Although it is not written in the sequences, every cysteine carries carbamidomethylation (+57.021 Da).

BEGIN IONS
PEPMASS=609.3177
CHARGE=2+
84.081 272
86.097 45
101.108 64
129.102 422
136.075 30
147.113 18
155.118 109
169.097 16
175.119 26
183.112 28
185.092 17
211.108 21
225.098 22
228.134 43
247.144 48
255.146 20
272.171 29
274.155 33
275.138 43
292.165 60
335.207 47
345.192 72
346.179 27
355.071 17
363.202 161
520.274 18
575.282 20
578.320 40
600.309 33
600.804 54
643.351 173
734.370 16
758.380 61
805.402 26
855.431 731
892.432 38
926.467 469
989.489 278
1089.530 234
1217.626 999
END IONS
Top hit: KYAPDGSLNPR
ID confidence: confident, 99%
Mods: none; Chemical formula: C53H84N16O17; Theoretical neutral mass: 1216.6200 Da; Error: +0.7 ppm; Share of listed intensity explained: 77%; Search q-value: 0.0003; Neutral mass: 1216.621 Da; Stretches of unproven order: G6-N9
Peak assignments: 84.08 is imm. K-NH3 | 86.10 is imm. L/I | 101.11 is a1 | 136.08 is imm. Y | 169.10 is internal AP | 175.12 is y1 | 228.13 is internal LN | 255.15 is y2-NH3 | 272.17 is y2 | 274.16 is b2-H2O | 275.14 is b2-NH3 | 292.17 is b2 | 335.21 is a3 | 345.19 is b3-H2O | 346.18 is b3-NH3 | 363.20 is b3 | 575.28 is b5 | 600.31 is p-H2O++ | 600.80 is p-NH3++ | 643.35 is y6 | 758.38 is y7 | 855.43 is y8 | 926.47 is y9 | 1089.53 is y10 | 1217.63 is p

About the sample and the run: The sample material stems from Arabidopsis thaliana. Digestion was done with trypsin. Instrument for these spectra: Q Exactive HF. Note that fragments of known charge are reported as if singly charged.